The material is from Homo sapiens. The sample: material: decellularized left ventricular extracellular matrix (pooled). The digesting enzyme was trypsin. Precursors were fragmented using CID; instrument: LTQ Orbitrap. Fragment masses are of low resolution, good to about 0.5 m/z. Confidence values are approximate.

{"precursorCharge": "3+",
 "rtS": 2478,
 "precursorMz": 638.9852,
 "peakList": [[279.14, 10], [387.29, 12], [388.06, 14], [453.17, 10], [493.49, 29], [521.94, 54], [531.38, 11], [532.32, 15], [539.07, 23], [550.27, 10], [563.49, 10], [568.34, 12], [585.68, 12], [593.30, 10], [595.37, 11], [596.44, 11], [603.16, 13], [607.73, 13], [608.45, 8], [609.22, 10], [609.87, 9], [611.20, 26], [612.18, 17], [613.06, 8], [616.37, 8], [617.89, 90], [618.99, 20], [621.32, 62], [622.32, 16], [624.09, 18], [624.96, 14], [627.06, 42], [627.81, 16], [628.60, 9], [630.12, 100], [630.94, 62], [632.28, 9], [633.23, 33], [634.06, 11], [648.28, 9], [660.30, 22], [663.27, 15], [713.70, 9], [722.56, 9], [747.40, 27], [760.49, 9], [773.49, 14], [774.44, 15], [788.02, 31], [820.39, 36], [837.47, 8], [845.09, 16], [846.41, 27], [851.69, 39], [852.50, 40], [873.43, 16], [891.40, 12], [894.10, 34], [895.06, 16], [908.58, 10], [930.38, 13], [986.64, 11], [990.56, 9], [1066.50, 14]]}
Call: KM[Oxidation]EEEPLGPDLEDLKR (0.99)
Modified residues: oxidation on M2
Molecular formula: C81H135N21O30S
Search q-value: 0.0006
From protein: Dystrophin (DMD, P11532)
Location: 473-488
Precursor neutral mass: 1913.934 Da
Residues the ladder does not order: P9-D10, D13-R16
Fragment ions: y9++ at 521.94, y11++ at 627.06, y14++ at 820.39, y15++ at 894.10, p-H2O+++ at 633.23, y8++ at 493.49, y5 at 660.30, b7 at 873.43, b5 at 663.27, y6 at 773.49, b8 at 930.38, y6++ or b3-H2O at 387.29, y4 at 531.38, b6 at 760.49